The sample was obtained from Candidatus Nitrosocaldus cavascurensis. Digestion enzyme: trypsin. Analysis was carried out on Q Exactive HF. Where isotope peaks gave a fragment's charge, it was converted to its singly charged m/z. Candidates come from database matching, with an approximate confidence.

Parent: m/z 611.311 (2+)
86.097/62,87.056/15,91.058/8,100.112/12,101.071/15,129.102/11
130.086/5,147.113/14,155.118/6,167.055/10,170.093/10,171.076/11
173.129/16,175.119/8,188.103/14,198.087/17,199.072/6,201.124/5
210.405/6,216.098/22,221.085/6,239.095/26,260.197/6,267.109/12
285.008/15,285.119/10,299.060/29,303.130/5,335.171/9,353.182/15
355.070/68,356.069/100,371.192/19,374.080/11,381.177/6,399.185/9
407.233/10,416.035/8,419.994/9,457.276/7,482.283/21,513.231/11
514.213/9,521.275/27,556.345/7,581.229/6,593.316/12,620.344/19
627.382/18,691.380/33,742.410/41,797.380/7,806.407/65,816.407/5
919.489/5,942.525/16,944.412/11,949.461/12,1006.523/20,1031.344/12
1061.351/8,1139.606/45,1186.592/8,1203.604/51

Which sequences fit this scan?
QSSIDAVNM(ox)LK
Probability correct: 0.99

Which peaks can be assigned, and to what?
ion	m/z
y1 +K	147.11
y2 +L	260.20
y3 +M(ox)	407.23
y4 +N	521.28
y5 +V	620.34
y6 +A	691.38
y7 +D	806.41
y8 +I	919.49
y9 +S	1006.52
b2 +QS	216.10
b3 +S	303.13
y1-H2O	129.10
y1-NH3	130.09
y4-CH4SO	457.28
y5-CH4SO	556.35
y6-CH4SO	627.38
y7-CH4SO	742.41
y9-CH4SO	942.53
b2-H2O	198.09
b2-NH3	199.07
b3-H2O	285.12
b4-NH3	399.19
b5-H2O	513.23
b5-NH3	514.21
b8-H2O	797.38
b9-H2O	944.41
a1	101.07
a2	188.10
immonium L/I	86.10
immonium N	87.06

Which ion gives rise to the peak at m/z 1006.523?
m/z 1006.523 is labelled y9, which refers to the last 9 residues (SIDAVNMLK), charge 1+.